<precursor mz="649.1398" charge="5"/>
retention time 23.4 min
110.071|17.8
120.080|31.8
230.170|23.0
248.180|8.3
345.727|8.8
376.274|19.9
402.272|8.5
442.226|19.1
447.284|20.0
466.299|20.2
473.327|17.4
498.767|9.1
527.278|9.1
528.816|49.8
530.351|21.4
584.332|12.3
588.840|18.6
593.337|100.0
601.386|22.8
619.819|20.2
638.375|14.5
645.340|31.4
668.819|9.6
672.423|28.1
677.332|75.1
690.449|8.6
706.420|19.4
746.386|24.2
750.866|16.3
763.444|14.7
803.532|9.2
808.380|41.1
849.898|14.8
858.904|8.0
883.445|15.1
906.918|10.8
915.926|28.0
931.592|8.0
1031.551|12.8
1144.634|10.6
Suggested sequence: [TMT6plex]-ATAGDTHLGGQDFDTNLLEYC[Carbamidomethyl]K[TMT6plex]K[TMT6plex]
ID confidence: 0.99
Mods: a TMT 6/10/11-plex tag on the N-terminus, carbamidomethylation on C21, a TMT 6/10/11-plex tag on K22 and a TMT 6/10/11-plex tag on K23
Precursor error: -2.1 ppm
Backbone bonds with an ion: 15 of 22
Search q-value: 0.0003
Protein: Ribosome-associated molecular chaperone SSB1 (SSB1, G0SCU5)
Position in protein: 225-247
Organism: Chaetomium thermophilum
Precursor neutral mass: 3240.663 Da
Residues the ladder does not order: A1-D5, G10-Q11, C21-K22
Fragment annotation: {"imm(H)": 110.071, "imm(F)": 120.080, "tag ion": 230.170, "y(1)": 376.274, "b(7)++": 442.226, "y(3)++": 447.284, "b(8)++": 498.767, "b(9)++": 527.278, "y(4)++": 528.816, "y(5)-H2O++": 584.332, "y(5)++": 593.337, "b(11)++": 619.819, "b(5)": 645.340, "b(12)-NH3++": 668.819, "b(12)++": 677.332, "y(7)++": 706.420, "b(6)": 746.386, "b(13)++": 750.866, "y(8)++": 763.444, "b(14)++": 808.380, "b(15)-H2O++": 849.898, "b(15)++": 858.904, "b(7)": 883.445, "b(16)-H2O++": 906.918, "b(16)++": 915.926}
Apparently also in the isolation window: [TMT6plex]-HPILLAGMNVAAGPK[TMT6plex] (3+), giving y(2) 473.327, y(3) 530.351, y(4) 601.386, y(5) 672.423, b(4) 690.449, b(5) 803.532, b(7) 931.592, y(10) 1144.634

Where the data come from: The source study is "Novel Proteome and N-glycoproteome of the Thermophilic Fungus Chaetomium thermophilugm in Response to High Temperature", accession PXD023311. The sample was taken from Thermochaetoides thermophila. Conditions of this sample: strain: CGMCC 3.17990; material: mycelium; medium: CCM medium; time: 3 days growth; temperature: 30, 50 and 55 °C mixed in one TMT set; fraction: 17. Digestion was done with trypsin. The spectra come from Q Exactive Plus, and fragmentation was by HCD.